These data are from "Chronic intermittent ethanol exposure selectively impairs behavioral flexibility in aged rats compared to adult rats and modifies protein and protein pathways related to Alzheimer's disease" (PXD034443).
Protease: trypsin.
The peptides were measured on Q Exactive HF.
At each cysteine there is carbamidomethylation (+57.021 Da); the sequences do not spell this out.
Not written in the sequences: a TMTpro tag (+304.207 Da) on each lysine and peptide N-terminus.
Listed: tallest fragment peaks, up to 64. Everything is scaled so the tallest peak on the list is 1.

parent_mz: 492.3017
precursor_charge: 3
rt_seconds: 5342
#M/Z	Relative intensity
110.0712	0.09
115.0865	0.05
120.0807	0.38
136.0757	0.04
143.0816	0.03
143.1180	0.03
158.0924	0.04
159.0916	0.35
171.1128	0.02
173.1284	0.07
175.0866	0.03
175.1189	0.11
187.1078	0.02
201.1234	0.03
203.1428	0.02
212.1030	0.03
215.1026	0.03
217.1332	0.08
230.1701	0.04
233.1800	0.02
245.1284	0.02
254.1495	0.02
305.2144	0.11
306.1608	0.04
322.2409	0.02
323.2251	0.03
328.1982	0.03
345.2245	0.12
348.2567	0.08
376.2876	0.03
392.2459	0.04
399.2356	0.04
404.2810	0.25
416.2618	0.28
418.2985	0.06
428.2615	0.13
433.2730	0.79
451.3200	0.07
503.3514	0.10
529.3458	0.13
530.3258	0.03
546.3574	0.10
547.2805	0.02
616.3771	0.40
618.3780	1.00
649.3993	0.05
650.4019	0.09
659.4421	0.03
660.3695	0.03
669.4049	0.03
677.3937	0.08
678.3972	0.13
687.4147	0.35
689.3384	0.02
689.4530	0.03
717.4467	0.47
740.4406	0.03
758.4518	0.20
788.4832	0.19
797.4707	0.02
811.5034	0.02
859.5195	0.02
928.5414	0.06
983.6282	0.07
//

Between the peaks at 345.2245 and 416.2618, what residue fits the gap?
Subtraction gives 71.0373, which matches the residue mass of alanine (A) (71.0371).

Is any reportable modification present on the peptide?
No, none.

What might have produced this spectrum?
* VVDVAASLAGLR, near certain

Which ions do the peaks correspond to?
618.38 b3, 717.45 b4, 616.38 y6, 687.41 y7, 416.26 y4, 404.28 b1, 758.45 y8, 788.48 b5, 529.35 y5, 345.22 y3, 175.12 y1, 305.21 intact tag, 503.35 b2, 173.13 internal-SL-CO, 928.54 b7-H2O, 115.09 internal-AA-CO, 399.24 y4-NH3, 158.09 y1-NH3, 143.08 internal-AA, 328.20 y3-NH3, 143.12 internal-VA-CO, 740.44 y8-H2O, 376.29 a1, 689.45 a4, 669.40 y7-H2O, 201.12 internal-SL, 215.10 internal-VD, 171.11 internal-VA, 187.11 internal-VD-CO, 859.52 b6

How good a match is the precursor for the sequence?
The calculated m/z is 492.3019, so the error is -0.5 ppm.